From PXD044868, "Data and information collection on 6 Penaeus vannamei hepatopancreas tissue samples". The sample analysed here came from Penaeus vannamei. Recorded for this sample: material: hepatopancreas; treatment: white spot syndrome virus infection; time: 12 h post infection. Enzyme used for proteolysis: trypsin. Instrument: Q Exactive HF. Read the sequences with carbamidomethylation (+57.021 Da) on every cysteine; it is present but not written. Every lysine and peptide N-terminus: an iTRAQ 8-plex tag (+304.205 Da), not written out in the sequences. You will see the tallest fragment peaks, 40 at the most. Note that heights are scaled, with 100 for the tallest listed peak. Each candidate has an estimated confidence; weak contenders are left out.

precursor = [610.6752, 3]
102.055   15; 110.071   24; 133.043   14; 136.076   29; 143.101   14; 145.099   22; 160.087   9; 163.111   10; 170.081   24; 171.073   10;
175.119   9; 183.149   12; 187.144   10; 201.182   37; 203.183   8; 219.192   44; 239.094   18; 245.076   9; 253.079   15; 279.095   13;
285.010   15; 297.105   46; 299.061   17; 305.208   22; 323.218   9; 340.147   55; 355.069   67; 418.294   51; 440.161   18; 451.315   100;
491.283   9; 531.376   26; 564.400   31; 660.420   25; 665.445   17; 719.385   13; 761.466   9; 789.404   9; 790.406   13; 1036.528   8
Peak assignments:
mz,ion
451.32,y1 +K
564.40,y2 +I
665.45,y3 +T
418.29,b1 +I
531.38,b2 +L
660.42,b3 +E
761.47,b4 +T
1036.53,b6 +CN(deam)
102.06,immonium E
133.04,immonium C(cam)
305.21,intact tag
Best candidate: ILETCN(deam)ETIK - 98%
Formula: C65[13C]14H136N18[15N]2O26S
Theoretical neutral mass: 1829.0066 Da
Mass error: -1.5 ppm
Share of listed intensity explained: 35%
Cleavages seen: 8 of 9
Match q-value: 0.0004
Stretches of unproven order: C5-N6